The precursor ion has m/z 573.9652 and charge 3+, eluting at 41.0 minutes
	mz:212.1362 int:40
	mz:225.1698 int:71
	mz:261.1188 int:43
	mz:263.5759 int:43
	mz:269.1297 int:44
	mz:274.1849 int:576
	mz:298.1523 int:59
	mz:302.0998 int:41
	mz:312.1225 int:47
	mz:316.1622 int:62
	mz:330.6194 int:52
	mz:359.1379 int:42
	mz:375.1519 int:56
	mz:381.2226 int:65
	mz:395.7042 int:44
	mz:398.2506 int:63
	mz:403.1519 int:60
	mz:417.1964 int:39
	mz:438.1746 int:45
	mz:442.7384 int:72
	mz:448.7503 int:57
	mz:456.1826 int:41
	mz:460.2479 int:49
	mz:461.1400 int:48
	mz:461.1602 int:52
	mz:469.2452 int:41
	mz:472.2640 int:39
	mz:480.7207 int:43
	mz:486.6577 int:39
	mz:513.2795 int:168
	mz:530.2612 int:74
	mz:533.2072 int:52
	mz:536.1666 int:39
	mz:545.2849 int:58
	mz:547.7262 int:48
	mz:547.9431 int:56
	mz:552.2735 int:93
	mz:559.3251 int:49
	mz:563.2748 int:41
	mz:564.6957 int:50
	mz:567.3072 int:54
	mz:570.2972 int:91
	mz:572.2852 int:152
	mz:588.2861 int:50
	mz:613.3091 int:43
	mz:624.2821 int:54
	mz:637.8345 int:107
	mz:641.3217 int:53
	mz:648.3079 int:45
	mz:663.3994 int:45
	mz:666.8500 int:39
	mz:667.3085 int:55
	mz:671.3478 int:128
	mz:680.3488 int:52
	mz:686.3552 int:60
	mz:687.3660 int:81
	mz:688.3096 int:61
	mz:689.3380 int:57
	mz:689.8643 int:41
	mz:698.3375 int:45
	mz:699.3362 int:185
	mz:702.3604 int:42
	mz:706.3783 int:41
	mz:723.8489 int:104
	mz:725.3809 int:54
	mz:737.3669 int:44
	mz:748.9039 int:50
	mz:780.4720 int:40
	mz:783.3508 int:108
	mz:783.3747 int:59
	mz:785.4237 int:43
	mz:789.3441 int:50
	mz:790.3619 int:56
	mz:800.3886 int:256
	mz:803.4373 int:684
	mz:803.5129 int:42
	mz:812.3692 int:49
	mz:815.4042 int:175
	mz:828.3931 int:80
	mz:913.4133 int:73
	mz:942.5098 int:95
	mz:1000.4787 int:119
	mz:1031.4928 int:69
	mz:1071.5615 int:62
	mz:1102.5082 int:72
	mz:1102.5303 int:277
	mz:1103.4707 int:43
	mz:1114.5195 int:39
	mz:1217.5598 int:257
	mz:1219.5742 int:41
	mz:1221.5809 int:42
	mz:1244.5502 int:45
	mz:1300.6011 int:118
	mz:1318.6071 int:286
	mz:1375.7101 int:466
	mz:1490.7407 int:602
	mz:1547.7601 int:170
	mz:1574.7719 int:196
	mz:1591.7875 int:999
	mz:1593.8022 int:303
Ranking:
- KTDTWERPFVADVR | 99%
PTMs: none
Calculated monoisotopic mass: 1718.8740 Da
Error: -0.1 ppm
Backbone bonds with an ion: 9 of 13
Protein match: Complement factor H-like (LOC115170075, A0A674CVR4)
Location: 371-384
Observed mass: 1718.874 Da
Fragment annotation:
212.1362: b2-H2O
274.1849: y2
460.2479: y4
530.2612: int PFVAD
559.3251: y5
572.2852: b9-H2O++
637.8345: y10++
706.3783: y6
723.8489: b12++
737.3669: y12-NH3++
785.4237: y7-H2O
803.4373: y7
942.5098: y8-NH3
1071.5615: y9-NH3
1375.7101: y11
1490.7407: y12
1574.7719: y13-NH3
1591.7875: y13

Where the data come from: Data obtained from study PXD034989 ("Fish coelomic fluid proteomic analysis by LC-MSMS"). Protease used: trypsin. The experiment used timsTOF Pro as its mass spectrometer.